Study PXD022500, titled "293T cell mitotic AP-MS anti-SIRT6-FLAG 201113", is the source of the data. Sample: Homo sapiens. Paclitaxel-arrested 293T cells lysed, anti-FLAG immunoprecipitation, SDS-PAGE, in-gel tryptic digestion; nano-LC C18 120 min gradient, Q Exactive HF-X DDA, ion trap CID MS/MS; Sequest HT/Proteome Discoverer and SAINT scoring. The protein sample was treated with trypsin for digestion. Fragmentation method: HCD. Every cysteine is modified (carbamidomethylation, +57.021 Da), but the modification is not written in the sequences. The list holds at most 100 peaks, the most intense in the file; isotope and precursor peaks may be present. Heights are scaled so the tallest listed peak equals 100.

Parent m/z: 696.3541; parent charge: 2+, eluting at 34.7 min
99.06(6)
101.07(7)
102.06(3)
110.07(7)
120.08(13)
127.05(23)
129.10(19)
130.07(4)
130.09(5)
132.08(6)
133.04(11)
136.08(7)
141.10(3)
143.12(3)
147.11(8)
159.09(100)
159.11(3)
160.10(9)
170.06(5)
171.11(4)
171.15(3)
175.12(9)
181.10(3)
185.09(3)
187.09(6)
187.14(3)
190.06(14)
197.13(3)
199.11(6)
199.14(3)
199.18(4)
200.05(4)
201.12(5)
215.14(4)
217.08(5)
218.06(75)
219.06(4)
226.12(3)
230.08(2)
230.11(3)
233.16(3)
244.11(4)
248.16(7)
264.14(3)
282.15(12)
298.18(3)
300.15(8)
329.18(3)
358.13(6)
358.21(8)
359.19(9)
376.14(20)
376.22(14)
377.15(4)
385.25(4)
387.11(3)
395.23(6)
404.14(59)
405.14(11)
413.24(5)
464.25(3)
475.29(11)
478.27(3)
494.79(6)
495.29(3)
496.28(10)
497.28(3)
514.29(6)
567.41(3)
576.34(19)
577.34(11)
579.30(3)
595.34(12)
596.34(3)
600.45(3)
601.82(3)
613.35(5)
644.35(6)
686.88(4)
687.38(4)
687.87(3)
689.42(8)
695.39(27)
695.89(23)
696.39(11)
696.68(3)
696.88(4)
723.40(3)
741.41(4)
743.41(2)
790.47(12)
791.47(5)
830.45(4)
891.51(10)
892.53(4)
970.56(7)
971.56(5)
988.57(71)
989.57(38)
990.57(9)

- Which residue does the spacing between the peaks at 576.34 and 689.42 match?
  The separation is 113.08, consistent with leucine or isoleucine (L/I) at residue mass 113.08.

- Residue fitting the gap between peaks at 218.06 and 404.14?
  The step is 186.08; tryptophan (W) has residue mass 186.08 and matches it.

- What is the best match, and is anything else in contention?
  {"CGWPTTITVQTK": "99%"}

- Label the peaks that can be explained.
  147.11 y1; 248.16 y2; 376.22 y3; 475.29 y4; 576.34 y5; 689.42 y6; 790.47 y7; 891.51 y8; 988.57 y9; 494.79 y9(2+); 218.06 b2; 404.14 b3; 129.10 y1-H2O; 130.09 y1-NH3; 358.21 y3-H2O; 359.19 y3-NH3; 970.56 y9-H2O; 200.05 b2-H2O; 133.04 a1; 190.06 a2; 376.14 a3; 171.11 PT-CO internal; 181.10 PT-H2O internal; 187.14 TI-CO internal; 197.13 TI-H2O internal; 199.11 PT internal; 201.12 TV internal; 215.14 TI internal; 230.11 QT internal; 282.15 PTT-H2O internal; 300.15 PTT internal; 329.18 TVQ internal; 413.24 PTTI internal; 514.29 PTTIT internal; 613.35 PTTITV internal; 101.07 imm. Q; 159.09 imm. W; 160.10 imm. W isotope; 219.06 b2 isotope; 377.15 a3 isotope; 405.14 b3 isotope; 495.29 y9(2+) isotope; 577.34 y5 isotope; 791.47 y7 isotope; 971.56 y9-H2O isotope; 989.57 y9 isotope; 990.57 y9 2nd isotope

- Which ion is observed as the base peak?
  The ion imm. W accounts for m/z 159.09: the immonium ion of tryptophan.

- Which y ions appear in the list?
  y1, y2, y3, y4, y5, y6, y7, y8 and y9.

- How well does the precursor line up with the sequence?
  Compared with the calculated m/z (696.3530), the error amounts to +1.6 ppm.

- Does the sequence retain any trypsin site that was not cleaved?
  There are none.